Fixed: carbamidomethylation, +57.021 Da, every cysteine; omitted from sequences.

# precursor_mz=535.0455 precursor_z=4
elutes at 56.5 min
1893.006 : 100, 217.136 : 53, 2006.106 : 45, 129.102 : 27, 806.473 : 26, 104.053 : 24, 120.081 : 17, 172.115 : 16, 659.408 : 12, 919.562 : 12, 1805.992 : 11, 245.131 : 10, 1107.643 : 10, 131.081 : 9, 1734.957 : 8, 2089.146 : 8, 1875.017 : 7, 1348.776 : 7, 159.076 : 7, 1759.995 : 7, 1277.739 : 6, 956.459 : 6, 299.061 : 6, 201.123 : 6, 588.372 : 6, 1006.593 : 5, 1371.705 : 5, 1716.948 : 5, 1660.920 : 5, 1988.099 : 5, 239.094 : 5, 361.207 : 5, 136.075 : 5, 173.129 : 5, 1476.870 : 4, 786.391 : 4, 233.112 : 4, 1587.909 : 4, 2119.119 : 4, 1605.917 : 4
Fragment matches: M immonium at 104.053 | F immonium at 120.081 | SA-CO internal at 131.081 | SA internal at 159.076 | LS-CO internal at 173.129 | LS internal at 201.123 | a2 at 217.136 | y2 at 233.112 | b2 at 245.131 | y3 at 361.207 | y5 at 588.372 | y6 at 659.408 | y7 at 806.473 | y8 at 919.562 | y9 at 1006.593 | y10 at 1107.643 | y12 at 1277.739 | y13 at 1348.776 | y14 at 1476.870 | y15-H2O at 1587.909 | y15 at 1605.917 | y16-H2O at 1716.948 | y16 at 1734.957 | y17 at 1805.992 | y18-H2O at 1875.017 | y19-H2O at 1988.099 | y19 at 2006.106
What it could be:
1. MLSAEEKAAVTSLFAKVKVD | very strong
Chemical formula: C95H161N23O30S
Precursor error: +1.3 ppm
Matched intensity: 62%
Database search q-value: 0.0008
Organism: Bos taurus
Neutral mass: 2136.153 Da
Order not fixed by the main ion series: A9-V10, K16-V17, V19-D20

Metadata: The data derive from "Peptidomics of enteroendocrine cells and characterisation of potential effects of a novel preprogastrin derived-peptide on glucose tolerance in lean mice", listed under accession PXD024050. The sample was prepared from Mus musculus. The analysis was done without digesting the sample with a protease. These spectra were measured on Q Exactive.